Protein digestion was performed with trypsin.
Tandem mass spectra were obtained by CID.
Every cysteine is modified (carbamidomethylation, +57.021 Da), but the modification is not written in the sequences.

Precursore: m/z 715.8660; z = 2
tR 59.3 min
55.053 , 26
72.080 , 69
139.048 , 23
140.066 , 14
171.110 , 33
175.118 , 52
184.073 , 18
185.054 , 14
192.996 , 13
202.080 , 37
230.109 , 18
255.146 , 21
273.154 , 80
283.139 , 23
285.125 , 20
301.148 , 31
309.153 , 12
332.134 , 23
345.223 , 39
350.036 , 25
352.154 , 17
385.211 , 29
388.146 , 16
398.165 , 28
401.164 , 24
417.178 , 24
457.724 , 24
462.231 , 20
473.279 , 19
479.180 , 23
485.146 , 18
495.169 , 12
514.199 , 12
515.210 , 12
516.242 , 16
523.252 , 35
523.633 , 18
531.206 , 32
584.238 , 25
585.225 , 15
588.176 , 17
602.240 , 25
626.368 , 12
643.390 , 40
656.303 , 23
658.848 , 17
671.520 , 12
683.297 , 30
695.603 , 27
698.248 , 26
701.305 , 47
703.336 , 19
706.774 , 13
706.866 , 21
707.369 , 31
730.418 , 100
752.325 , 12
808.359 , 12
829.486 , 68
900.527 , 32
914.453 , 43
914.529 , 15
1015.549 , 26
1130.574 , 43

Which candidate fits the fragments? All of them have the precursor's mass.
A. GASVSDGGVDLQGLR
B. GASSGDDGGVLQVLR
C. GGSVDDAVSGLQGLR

C, which is GGSVDDAVSGLQGLR. b and y ions that find a matching peak: 3 for A, 1 for B and 15 for C.

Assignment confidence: 99%
Peak identities:
ion	m/z
y1	175.118
y3	345.223
y4	473.279
y6	643.390
y7	730.418
y8	829.486
y9	900.527
y10	1015.549
y11	1130.574
y13++	658.848
b3	202.080
b4	301.148
b6	531.206
b7	602.240
b8	701.305
y6-NH3	626.368
b3-H2O	184.073
b4-H2O	283.139
b5-H2O	398.165
b7-H2O	584.238
b8-H2O	683.297
a4	273.154
precursor-H2O++	706.866
internal AV	171.110
internal VDDA	401.164
imm V	72.080
precursor-H2O++ iso1	707.369